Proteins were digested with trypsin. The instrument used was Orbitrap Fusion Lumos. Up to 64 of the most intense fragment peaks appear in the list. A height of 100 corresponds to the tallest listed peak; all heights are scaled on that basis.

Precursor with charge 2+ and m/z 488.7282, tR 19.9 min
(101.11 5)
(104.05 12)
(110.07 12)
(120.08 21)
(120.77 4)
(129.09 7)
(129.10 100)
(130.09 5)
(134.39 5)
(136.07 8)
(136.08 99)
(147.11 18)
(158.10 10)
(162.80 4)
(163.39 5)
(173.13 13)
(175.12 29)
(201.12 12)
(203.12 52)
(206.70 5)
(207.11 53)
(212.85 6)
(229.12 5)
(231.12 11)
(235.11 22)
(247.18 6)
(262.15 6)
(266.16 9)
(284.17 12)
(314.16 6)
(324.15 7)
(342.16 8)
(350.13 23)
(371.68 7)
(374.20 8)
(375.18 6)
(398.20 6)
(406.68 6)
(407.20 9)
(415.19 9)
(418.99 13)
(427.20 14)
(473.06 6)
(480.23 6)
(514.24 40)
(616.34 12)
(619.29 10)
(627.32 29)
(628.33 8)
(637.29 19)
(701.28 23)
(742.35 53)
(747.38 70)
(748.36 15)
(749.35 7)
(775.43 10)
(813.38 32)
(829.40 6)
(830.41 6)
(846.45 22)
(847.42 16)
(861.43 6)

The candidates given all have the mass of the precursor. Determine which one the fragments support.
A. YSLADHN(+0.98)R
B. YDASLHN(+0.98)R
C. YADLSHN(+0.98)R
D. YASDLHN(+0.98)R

C
Matched b and y ions per candidate: 4 for A, 7 for B, 11 for C and 7 for D.

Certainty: secure, 98%
What each peak is:
ion	m/z
y1 +R	175.12
y3 +HN(+0.98)	427.20
y4 +S	514.24
y5 +L	627.32
y5++	314.16
y6 +D	742.35
y6++	371.68
y7 +A	813.38
y7++	407.20
b2 +YA	235.11
b3 +D	350.13
a2	207.11
LS-CO internal	173.13
LS internal	201.12
DL internal	229.12
Imm-H	110.07
Imm-Y	136.08